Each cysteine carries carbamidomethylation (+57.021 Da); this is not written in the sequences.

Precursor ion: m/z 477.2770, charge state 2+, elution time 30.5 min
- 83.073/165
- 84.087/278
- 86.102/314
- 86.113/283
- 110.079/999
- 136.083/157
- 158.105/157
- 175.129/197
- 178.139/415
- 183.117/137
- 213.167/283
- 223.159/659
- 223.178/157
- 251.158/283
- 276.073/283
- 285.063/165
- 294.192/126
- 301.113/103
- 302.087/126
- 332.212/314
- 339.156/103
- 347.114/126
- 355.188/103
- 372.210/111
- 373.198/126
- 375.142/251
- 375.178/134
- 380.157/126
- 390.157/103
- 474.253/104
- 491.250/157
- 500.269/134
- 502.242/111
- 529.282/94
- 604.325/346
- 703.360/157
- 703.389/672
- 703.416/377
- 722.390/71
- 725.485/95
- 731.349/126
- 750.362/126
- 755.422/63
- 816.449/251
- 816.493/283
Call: HIVLVCGR [99%]
PTMs: only the fixed ones; Formula: C41H72N14O10S; Intensity explained: 32%; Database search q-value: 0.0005; From protein: tRNA (Guanosine(37)-N1)-methyltransferase TrmD (EC518_13055, A0A438WAS6); Species: Helicobacter pylori; Measured neutral mass: 952.539 Da
Interpreted peaks:
- 83.073/165 = ?
- 84.087/278 = ?
- 86.102/314 = ?
- 86.113/283 = ?
- 110.079/999 = ?
- 136.083/157 = ?
- 158.105/157 = ?
- 175.129/197 = ?
- 178.139/415 = ?
- 183.117/137 = ?
- 213.167/283 = ?
- 223.159/659 = a2
- 223.178/157 = ?
- 251.158/283 = b2
- 276.073/283 = ?
- 285.063/165 = ?
- 294.192/126 = ?
- 301.113/103 = ?
- 302.087/126 = ?
- 332.212/314 = b3-H2O
- 339.156/103 = ?
- 347.114/126 = ?
- 355.188/103 = ?
- 372.210/111 = ?
- 373.198/126 = int(LVC)
- 375.142/251 = y3-NH3
- 375.178/134 = ?
- 380.157/126 = ?
- 390.157/103 = ?
- 474.253/104 = ?
- 491.250/157 = y4
- 500.269/134 = ?
- 502.242/111 = ?
- 529.282/94 = ?
- 604.325/346 = y5
- 703.360/157 = ?
- 703.389/672 = y6
- 703.416/377 = ?
- 722.390/71 = b6
- 725.485/95 = ?
- 731.349/126 = ?
- 750.362/126 = ?
- 755.422/63 = ?
- 816.449/251 = ?
- 816.493/283 = y7

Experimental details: Conditions of this sample: organism: Helicobacter pylori. The digesting enzyme was trypsin.